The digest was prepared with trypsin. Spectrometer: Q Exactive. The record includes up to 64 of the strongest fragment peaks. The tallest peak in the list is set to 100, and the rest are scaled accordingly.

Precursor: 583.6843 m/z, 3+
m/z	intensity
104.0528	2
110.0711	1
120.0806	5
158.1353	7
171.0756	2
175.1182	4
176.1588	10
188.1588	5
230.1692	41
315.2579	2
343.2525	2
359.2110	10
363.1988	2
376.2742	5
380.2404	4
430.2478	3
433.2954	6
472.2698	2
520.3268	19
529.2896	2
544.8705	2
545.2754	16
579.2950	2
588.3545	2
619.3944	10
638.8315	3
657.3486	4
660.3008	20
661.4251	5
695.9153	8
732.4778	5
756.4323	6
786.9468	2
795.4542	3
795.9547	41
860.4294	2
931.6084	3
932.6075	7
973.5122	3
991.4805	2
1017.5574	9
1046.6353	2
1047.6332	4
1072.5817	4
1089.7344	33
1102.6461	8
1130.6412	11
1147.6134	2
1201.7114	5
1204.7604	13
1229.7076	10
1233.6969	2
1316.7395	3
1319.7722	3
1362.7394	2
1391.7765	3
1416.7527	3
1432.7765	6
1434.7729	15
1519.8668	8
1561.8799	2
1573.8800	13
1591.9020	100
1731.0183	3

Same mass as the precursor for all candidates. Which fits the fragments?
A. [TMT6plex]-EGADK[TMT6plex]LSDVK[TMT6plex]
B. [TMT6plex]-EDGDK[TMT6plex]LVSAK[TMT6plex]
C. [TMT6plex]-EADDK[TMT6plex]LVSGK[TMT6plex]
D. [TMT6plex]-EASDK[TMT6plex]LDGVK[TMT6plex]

The answer is C. Matched ions (b and y): 3 for A, 3 for B, 16 for C and 6 for D.

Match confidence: 99%
Ions assigned: intact tag 230.1692, b1 359.2110, y1 376.2742, b2 430.2478, y2 433.2954, y3 520.3268, b3 545.2754, y4 619.3944, b4 660.3008, y9^2 695.9153, y5 732.4778, b5 1017.5574, y6 1089.7344, a6 1102.6461, b6 1130.6412, a7 1201.7114, y7 1204.7604, b7 1229.7076, b8 1316.7395